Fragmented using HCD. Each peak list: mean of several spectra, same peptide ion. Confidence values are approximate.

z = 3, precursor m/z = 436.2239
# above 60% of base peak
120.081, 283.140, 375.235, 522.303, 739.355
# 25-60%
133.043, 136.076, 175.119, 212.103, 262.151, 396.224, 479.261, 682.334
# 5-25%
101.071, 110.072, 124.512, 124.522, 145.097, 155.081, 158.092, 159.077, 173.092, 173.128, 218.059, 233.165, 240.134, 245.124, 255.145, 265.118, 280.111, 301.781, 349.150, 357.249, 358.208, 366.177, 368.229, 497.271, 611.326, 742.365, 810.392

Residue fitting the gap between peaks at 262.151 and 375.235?
The spacing comes out at 113.084. That corresponds to leucine or isoleucine (L/I), residue mass 113.084.

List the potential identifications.
PGGAITAGC[Carbamidomethyl]FLSR
Estimated confidence: near certain

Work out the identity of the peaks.
120.081  imm(F)
133.043  imm(C(cam))
145.097  internal TA-CO
155.081  b2
158.092  y1-NH3
173.092  internal TA
175.119  y1
212.103  b3
218.059  internal GC[Carbamidomethyl]
245.124  y2-NH3
255.145  a4
262.151  y2
283.140  b4
358.208  y3-NH3
368.229  a5
375.235  y3
396.224  b5
479.261  b6-H2O
497.271  b6
522.303  y4
682.334  y5
739.355  y6
810.392  y7

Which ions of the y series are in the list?
y1, y2, y3, y4, y5, y6 and y7.

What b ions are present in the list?
b2, b3, b4, b5 and b6.

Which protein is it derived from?
Cytosol aminopeptidase (pepA, P68767), residues 444 to 456.